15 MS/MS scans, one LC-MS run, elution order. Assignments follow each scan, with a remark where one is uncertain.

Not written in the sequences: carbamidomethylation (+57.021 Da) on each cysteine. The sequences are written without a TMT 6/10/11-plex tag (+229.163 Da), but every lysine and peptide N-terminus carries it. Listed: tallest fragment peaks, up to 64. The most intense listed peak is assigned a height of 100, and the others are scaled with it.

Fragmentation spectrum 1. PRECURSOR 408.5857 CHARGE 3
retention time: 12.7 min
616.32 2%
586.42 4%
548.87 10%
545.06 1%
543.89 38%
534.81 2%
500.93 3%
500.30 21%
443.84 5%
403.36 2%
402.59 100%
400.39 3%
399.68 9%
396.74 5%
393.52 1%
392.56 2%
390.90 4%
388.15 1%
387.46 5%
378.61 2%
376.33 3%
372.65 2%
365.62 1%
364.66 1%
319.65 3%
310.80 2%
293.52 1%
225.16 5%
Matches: unidentified

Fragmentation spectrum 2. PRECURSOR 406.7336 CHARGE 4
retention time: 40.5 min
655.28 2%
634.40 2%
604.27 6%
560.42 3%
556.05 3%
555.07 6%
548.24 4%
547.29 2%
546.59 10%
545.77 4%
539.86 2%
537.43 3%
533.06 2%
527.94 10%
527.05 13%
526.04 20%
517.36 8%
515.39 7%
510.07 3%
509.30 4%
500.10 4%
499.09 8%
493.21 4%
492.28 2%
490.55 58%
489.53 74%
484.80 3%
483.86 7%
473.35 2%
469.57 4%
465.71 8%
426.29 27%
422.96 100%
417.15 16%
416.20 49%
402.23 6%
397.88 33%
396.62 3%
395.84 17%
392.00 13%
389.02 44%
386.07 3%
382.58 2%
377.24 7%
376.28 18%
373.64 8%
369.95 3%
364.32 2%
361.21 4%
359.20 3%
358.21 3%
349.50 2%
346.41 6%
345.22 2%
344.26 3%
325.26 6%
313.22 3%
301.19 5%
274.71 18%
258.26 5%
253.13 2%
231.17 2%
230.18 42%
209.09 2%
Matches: unassigned

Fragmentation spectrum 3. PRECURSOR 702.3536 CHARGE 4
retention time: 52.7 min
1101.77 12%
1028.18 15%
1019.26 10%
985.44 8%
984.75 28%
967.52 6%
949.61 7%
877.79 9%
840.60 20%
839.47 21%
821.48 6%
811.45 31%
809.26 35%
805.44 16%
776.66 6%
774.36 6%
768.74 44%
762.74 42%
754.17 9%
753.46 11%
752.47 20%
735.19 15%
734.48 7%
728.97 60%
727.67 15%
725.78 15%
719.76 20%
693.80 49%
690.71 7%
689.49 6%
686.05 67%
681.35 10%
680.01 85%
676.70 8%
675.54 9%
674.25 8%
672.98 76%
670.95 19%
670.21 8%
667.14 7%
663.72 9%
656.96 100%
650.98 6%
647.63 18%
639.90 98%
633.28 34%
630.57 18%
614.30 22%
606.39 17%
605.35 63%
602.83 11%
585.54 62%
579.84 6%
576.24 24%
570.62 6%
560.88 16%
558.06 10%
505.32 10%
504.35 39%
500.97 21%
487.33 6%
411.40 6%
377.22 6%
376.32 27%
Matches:
1. LPNGERPFHCNQCGASFTQK (prob. 0.98)
PTMs: only the fixed ones
Molecular formula: C115[13C]8H190N34[15N]2O35S2
Backbone bonds with an ion: 9 of 19
Annotated peaks:
  376.32 y1
  377.22 y1 isotope
  487.33 y2-NH3
  504.35 y2
  505.32 y2 isotope
  560.88 b12 3+
  605.35 y3
  606.39 y3 isotope
  614.30 b13 3+
  633.28 b14 3+
  656.96 b15 3+
  734.48 y4-H2O
  752.47 y4
  753.46 y4 isotope
  768.74 b18 3+
  776.66 b11 2+
  811.45 b19 3+
  821.48 y5-H2O
  839.47 y5
  949.61 y7-H2O
  967.52 y7
  984.75 b15 2+
  1028.18 b16 2+
  1101.77 b17 2+

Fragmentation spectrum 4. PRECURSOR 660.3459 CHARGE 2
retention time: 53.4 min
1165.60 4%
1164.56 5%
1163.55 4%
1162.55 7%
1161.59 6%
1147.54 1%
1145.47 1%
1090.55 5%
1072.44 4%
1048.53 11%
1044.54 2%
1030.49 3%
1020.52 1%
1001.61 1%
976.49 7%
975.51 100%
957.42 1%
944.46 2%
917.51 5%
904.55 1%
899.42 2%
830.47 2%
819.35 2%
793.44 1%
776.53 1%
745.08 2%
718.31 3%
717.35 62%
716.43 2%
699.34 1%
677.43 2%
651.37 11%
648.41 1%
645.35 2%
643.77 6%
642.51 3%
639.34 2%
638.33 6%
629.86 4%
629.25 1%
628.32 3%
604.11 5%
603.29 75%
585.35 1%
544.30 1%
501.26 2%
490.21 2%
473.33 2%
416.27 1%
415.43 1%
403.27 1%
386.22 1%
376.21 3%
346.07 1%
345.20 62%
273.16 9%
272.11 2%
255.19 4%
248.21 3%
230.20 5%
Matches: no reliable match

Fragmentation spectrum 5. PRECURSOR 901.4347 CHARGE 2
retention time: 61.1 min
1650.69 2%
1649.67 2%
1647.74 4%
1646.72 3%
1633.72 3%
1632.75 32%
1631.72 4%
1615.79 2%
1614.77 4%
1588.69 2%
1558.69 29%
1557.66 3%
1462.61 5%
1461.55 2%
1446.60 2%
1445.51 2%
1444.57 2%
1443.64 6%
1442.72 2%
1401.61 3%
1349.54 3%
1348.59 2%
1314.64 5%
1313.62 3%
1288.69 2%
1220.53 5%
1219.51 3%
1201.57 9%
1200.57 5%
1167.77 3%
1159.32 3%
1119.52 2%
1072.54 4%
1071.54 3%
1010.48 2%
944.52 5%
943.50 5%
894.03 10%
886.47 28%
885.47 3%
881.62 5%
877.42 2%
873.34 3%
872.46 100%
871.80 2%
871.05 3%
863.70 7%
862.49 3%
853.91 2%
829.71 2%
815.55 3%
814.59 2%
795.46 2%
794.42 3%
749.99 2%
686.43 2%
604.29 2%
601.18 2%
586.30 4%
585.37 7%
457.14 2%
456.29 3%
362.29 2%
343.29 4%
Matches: unknown

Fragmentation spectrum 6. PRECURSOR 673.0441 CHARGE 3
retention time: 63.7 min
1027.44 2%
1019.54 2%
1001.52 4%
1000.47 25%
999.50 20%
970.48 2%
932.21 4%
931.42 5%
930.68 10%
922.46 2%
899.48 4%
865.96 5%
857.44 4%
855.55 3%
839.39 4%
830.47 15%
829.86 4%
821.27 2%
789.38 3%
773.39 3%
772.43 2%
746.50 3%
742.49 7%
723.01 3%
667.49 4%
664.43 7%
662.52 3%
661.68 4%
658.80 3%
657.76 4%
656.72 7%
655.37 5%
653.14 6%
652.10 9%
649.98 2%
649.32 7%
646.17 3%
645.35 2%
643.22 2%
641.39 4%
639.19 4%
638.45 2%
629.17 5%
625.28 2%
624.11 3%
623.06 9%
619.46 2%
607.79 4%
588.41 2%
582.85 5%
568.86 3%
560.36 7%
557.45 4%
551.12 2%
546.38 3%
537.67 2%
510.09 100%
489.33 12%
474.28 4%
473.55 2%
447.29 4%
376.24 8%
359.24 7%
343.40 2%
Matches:
1. KVCGDPEVTVDALR (prob. 0.75)
Annotated peaks:
  359.24 y3
  474.28 y4
  510.09 b5 2+
  623.06 b7 2+
  773.39 y7
  999.50 y9
  1000.47 b5-H2O

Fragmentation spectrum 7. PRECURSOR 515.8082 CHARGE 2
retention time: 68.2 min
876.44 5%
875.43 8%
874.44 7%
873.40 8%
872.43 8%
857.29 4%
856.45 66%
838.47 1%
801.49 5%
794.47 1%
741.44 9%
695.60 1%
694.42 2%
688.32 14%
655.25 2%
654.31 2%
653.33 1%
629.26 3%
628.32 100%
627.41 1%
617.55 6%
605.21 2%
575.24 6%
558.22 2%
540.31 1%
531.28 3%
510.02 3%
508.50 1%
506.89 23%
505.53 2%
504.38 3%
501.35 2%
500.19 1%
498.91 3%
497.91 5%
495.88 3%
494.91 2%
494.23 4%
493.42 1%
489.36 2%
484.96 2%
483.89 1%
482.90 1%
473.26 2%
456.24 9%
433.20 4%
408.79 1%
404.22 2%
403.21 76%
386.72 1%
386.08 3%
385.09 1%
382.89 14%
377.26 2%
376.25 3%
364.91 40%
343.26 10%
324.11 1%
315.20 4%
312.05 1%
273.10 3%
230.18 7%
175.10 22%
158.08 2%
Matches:
1. ILGDIDR (prob. 0.45)
2. LLGDLDR (prob. 0.30)
These differ only by I and L, which have the same mass.
Annotated peaks under the best match:
  175.10 y1
  273.10 y2-NH3
  315.20 a1
  343.26 b1
  386.08 y3-NH3
  403.21 y3
  404.22 y3 isotope
  456.24 b2
  506.89 p-H2O 2+
  575.24 y5
  628.32 b4
  629.26 b4 isotope
  688.32 y6
  741.44 b5
  856.45 b6
  857.29 b6 isotope

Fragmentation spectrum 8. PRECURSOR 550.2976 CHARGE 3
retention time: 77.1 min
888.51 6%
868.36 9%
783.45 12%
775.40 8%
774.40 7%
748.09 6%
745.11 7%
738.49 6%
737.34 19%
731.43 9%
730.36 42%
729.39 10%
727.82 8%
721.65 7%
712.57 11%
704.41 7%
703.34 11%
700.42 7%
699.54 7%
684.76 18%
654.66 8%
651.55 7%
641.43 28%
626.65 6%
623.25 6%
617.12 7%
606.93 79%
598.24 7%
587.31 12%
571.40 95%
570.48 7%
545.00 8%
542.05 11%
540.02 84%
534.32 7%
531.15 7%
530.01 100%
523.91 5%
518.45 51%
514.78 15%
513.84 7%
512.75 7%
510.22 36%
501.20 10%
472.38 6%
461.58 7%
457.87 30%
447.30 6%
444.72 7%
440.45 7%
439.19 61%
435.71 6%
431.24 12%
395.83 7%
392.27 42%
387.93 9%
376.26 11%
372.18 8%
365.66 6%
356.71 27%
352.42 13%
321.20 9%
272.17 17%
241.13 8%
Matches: no reliable match

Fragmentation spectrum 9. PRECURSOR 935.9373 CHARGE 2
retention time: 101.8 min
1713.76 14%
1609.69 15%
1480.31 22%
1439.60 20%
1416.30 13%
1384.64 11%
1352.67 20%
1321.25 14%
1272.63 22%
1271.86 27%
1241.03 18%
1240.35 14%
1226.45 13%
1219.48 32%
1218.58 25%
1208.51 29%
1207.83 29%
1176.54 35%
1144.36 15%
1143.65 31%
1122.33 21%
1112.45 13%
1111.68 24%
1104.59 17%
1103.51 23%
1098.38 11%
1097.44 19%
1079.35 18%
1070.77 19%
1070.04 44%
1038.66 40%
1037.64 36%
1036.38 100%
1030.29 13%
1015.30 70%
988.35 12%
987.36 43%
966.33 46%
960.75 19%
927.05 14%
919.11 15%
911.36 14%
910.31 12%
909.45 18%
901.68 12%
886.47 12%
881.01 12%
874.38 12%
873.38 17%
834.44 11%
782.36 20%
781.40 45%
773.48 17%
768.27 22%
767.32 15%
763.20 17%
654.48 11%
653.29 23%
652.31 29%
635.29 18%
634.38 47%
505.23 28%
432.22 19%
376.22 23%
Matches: unknown

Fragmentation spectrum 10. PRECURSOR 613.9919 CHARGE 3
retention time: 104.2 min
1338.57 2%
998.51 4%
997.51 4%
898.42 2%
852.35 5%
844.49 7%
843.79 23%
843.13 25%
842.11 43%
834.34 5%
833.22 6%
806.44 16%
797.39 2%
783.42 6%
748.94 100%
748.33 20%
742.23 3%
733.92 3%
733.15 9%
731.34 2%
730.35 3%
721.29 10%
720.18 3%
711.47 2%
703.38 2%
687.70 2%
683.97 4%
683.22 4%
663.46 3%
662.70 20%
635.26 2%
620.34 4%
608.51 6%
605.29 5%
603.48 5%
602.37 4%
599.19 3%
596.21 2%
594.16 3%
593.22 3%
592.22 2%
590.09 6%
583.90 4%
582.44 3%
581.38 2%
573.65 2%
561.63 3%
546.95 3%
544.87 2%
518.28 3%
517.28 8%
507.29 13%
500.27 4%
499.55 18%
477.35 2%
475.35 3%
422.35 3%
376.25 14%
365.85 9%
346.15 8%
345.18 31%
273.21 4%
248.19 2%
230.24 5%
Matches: unassigned

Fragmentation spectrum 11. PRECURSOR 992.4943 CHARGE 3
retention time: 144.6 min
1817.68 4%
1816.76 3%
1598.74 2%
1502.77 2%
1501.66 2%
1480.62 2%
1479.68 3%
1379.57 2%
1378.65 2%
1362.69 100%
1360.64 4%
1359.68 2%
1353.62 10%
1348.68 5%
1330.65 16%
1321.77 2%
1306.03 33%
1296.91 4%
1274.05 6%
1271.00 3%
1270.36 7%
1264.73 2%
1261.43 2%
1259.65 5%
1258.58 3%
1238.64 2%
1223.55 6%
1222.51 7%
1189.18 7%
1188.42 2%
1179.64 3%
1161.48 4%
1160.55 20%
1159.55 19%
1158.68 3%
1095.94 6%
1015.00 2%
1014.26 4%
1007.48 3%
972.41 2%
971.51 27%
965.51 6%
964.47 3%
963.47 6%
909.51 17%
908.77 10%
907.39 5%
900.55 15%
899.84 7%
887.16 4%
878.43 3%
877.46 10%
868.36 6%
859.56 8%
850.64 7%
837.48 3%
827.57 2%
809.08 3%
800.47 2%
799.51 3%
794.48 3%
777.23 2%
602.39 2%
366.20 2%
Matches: not identified

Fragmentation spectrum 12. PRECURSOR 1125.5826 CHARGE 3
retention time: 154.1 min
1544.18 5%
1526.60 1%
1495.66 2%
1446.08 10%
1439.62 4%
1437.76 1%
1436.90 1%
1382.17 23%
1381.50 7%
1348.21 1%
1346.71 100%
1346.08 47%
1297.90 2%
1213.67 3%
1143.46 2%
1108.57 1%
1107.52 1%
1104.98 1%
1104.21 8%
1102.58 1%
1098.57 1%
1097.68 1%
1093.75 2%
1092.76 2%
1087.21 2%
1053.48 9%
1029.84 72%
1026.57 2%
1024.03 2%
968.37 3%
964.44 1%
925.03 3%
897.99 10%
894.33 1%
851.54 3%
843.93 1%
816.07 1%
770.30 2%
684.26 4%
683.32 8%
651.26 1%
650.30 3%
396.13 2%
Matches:
1. KQGQSGIISCIAFSPAQPLYACGSYGR (prob. 0.85)
PTMs: only the fixed ones
Molecular formula: C143[13C]8H238N38[15N]2O43S2
Backbone bonds with an ion: 5 of 26
Taxon: Homo sapiens
Annotated peaks:
  851.54 b12 2+
  925.03 b13 2+
  968.37 b14 2+
  1053.48 y19 2+
  1143.46 y10
  1439.62 y13

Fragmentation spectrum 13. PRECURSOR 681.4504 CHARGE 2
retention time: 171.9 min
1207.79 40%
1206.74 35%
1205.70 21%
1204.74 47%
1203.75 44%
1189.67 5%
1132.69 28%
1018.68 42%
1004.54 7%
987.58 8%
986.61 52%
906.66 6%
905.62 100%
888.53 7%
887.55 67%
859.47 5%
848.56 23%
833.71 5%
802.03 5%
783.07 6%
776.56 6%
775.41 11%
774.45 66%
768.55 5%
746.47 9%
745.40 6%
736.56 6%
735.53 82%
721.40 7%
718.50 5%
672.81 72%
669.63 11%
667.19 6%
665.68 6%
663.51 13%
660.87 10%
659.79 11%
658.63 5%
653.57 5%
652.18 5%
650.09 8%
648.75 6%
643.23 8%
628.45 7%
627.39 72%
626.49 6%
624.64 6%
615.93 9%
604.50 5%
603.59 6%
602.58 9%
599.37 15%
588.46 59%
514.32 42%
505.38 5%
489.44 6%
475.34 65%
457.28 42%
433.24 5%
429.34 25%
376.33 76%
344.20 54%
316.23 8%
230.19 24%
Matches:
1. NLGLFIVK (prob. 0.95)
PTMs: only the fixed ones
Molecular formula: C60[13C]8H114N12[15N]2O14
Backbone bonds with an ion: 7 of 7
Taxon: Homo sapiens
Annotated peaks:
  316.23 a1
  344.20 b1
  376.33 y1
  429.34 a2
  457.28 b2
  475.34 y2
  514.32 b3
  588.46 y3
  599.37 a4
  627.39 b4
  628.45 b4 isotope
  672.81 p-H2O 2+
  718.50 y4-NH3
  735.53 y4
  736.56 y4 isotope
  746.47 a5
  774.45 b5
  775.41 b5 isotope
  848.56 y5
  887.55 b6
  905.62 y6
  906.66 y6 isotope
  986.61 b7
  987.58 b7 isotope
  1018.68 y7

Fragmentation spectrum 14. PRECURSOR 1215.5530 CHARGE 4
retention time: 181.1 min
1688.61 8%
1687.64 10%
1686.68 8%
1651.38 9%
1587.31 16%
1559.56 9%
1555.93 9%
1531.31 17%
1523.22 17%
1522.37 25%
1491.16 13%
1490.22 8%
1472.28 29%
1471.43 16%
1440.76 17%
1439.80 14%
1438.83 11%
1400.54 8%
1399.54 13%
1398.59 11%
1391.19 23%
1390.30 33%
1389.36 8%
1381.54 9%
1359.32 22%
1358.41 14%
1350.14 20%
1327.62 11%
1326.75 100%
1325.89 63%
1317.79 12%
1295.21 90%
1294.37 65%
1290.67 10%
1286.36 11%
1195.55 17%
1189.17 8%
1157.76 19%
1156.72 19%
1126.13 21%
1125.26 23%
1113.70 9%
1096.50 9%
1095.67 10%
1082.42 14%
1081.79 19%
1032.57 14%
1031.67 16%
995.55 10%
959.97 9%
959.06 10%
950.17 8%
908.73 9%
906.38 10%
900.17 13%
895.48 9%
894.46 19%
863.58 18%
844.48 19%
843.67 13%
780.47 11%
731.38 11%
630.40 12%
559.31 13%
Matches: none found

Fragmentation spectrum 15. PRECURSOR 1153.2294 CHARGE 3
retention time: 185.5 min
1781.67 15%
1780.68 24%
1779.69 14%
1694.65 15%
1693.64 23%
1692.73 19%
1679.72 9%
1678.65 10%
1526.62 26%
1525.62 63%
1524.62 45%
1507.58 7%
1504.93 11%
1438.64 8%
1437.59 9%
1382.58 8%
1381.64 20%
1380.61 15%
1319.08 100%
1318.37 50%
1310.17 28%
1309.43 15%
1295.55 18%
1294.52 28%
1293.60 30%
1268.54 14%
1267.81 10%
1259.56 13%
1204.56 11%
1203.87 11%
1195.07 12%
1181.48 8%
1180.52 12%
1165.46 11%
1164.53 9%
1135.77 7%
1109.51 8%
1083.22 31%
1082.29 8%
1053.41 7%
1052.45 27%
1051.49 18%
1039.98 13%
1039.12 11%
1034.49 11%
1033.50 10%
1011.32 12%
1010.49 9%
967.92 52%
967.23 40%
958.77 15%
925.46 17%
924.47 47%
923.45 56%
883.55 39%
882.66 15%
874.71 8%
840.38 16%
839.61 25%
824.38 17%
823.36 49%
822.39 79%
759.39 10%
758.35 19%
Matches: unassigned

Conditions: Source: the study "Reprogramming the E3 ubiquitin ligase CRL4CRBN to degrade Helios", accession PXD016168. Species: Homo sapiens. Sample conditions: run type: fraction series; strain: Jurkat; material: cells; health: T-cell acute lymphoblastic leukemia cell line; time: 4 hours; tmt channels: vehicle (DMSO) x3, ALV1 1 µM, ALV2 1 µM; fraction: 6. The protease used was trypsin. Instrument: Orbitrap Fusion Lumos (fragmentation by CID). The fragment scans are low resolution (about ±0.5 m/z).